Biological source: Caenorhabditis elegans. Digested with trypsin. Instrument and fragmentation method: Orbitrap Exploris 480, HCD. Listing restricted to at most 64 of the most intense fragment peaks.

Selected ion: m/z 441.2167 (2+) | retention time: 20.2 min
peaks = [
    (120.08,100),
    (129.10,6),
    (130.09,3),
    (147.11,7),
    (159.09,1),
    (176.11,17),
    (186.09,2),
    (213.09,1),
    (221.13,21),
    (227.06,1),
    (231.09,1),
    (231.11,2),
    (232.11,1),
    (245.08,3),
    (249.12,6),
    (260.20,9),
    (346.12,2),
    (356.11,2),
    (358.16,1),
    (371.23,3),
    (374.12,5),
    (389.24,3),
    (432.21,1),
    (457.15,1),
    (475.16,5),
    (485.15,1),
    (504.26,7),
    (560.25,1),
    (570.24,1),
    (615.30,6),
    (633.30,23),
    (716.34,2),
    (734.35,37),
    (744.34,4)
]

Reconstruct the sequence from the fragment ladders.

The 2+ precursor at m/z 441.2167 corresponds to a neutral mass of 880.419 Da.

y-ion series, C-terminus onward, starting at 19.018 (water plus a proton):
y1 147.11: +128.09 = K
y2 260.20: +113.09 = L/I
y3 389.24: +129.04 = E
y4 504.26: +115.02 = D
y5 633.30: +129.04 = E
y6 734.35: +101.05 = T
From the end of the y ladder to the whole peptide (MH+): 147.08 = F

For the matched peptide, FTEDELK, the calculated mass is 880.418 Da. Caveat: nothing in these steps tells L from I.

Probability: 0.99
Peak labels: immonium F = 120.08; y6 = 734.35; y5 = 633.30; a2 = 221.13; y2 = 260.20; y1 = 147.11; y4 = 504.26; y1-H2O = 129.10; b2 = 249.12; y5-H2O = 615.30; internal EDE = 374.12; internal TEDE = 475.16; y1-NH3 = 130.09; internal ED = 245.08; y3 = 389.24; y3-H2O = 371.23; b2-H2O = 231.11; internal TED = 346.12; y6-H2O = 716.34; internal EDE-H2O = 356.11; internal DEL = 358.16; parent-H2O^2+ = 432.21; internal ED-H2O = 227.06